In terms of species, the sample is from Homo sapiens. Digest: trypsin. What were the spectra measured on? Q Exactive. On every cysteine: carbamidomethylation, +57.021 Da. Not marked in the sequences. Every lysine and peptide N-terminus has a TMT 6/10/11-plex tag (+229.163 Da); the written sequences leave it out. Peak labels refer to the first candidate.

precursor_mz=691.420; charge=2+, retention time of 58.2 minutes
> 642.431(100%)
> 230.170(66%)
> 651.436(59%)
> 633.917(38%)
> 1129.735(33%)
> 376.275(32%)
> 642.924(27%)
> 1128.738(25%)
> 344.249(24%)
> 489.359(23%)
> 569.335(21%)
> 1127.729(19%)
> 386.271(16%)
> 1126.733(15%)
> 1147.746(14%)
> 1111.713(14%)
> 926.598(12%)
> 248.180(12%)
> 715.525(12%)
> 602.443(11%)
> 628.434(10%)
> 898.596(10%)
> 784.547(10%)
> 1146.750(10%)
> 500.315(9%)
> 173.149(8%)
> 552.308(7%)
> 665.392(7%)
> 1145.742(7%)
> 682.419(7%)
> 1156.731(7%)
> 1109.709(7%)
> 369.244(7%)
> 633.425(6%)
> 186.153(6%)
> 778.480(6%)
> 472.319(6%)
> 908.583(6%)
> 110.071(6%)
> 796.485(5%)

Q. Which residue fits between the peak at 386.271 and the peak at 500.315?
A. Measured gap 114.044 versus residue mass 114.043: a match to asparagine (N).

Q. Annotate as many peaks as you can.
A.
376.275,y1 +K
489.359,y2 +L
602.443,y3 +I
715.525,y4 +L
386.271,b1 +R
500.315,b2 +N
784.547,y5-H3PO4
898.596,y6-H3PO4
569.335,b3-H3PO4
908.583,b6-H3PO4
472.319,a2
642.431,parent-H3PO4²⁺
682.419,parent-H2O²⁺
230.170,tag ion

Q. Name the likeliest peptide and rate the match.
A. RNS[Phospho]LILK [fairly confident, 90%]

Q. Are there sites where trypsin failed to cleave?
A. missed=1; after R1.

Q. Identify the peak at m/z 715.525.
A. You are looking at y4 at m/z 715.525, which corresponds to the last 4 residues (LILK), charge 1+.

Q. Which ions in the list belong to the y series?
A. y1, y2, y3 and y4.